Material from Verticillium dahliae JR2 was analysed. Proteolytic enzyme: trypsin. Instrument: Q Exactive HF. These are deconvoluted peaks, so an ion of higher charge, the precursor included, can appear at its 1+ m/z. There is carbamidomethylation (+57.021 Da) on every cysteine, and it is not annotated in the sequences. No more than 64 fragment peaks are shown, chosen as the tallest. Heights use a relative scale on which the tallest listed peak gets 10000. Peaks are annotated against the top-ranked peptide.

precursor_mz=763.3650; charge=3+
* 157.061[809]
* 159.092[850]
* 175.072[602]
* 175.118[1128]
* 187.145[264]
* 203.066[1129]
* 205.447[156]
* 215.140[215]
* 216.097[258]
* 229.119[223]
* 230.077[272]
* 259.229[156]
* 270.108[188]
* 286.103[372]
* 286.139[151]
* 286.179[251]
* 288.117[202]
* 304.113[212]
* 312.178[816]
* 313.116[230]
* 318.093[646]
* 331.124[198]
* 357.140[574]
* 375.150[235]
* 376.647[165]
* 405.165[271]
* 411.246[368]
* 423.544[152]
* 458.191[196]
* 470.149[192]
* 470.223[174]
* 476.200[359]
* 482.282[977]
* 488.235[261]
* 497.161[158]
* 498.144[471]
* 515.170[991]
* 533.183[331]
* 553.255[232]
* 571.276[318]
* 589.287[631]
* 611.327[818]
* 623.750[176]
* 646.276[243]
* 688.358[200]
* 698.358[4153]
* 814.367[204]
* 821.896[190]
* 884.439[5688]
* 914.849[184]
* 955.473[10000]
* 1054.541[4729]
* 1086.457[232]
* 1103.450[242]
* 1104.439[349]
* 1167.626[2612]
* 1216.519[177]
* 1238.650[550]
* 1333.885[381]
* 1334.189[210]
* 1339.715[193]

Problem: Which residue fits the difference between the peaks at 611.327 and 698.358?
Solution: Delta = 87.031; match: serine (S) (residue mass 87.032).

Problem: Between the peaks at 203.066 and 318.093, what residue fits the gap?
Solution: Spacing 115.027 -> aspartate (D), residue mass 115.027.

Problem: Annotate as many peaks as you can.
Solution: y1 175.118, y2 312.178, y3 411.246, y4 482.282, y5 611.327, y6 698.358, y7 884.439, y8 955.473, y9 1054.541, y10 1167.626, y12 1339.715, b2 203.066, b3 318.093, b5 533.183, b5-H2O 515.170, b11-H2O 1103.450, b11-NH3 1104.439, a2 175.072, internal-TL-CO 187.145, internal-TL 215.140, internal-NT 216.097, internal-DN 230.077, internal-DTA-H2O 270.108, internal-TSD-H2O 286.103, internal-TAL 286.179, internal-DTA 288.117, internal-TSD 304.113, internal-DNT-H2O 313.116, internal-DNT 331.124, internal-SDTA 375.150, internal-TSDT 405.165, imm W 159.092

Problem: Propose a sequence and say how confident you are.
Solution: SDDNTLTSDTALVAWSEAVHR
Confidence in the match: 0.99

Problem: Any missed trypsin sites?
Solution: Zero.

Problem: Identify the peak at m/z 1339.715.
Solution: What appears at m/z 1339.715 is y12, namely the last 12 residues (TALVAWSEAVHR), charge 1+.